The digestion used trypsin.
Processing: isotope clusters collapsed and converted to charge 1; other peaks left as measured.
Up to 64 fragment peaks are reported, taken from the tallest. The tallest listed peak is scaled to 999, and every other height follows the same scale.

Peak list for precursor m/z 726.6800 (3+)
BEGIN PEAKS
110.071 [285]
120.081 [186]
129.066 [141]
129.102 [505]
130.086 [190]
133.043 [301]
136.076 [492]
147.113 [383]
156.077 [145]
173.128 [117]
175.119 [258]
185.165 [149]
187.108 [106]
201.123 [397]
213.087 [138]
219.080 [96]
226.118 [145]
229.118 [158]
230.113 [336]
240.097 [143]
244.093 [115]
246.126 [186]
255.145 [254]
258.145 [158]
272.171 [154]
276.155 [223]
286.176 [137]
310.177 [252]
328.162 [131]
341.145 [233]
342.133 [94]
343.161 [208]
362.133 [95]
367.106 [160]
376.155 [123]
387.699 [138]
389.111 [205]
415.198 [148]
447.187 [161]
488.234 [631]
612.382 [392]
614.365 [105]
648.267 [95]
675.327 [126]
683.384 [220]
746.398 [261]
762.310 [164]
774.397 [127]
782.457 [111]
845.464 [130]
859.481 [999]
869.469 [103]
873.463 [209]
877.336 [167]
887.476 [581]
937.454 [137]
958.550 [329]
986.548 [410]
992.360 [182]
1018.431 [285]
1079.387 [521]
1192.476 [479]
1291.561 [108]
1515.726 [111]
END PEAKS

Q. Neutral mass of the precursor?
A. 2177.018 Da. Working: subtract the proton mass 1.00728 from the m/z, then multiply by 3.

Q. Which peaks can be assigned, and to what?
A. 147.113: y1 +K, 276.155: y2 +E, 488.234: y4 +PD, 648.267: y5 +C[+57.0215], 762.310: y6 +N, 877.336: y7 +D, 992.360: y8 +D, 1079.387: y9 +S, 1192.476: y10 +L, 614.365: b5, 774.397: b6 +C[+57.0215], 387.699: b6++, 887.476: b7 +I, 986.548: b8 +V, 129.102: y1-H2O, 130.086: y1-NH3, 258.145: y2-H2O, 869.469: b7-H2O, 746.398: a6, 859.481: a7, 958.550: a8, 133.043: immonium C(cam)

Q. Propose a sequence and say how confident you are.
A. RKETVC[+57.0215]IVLSDDNC[+57.0215]PDEK
Chance of being right: 99%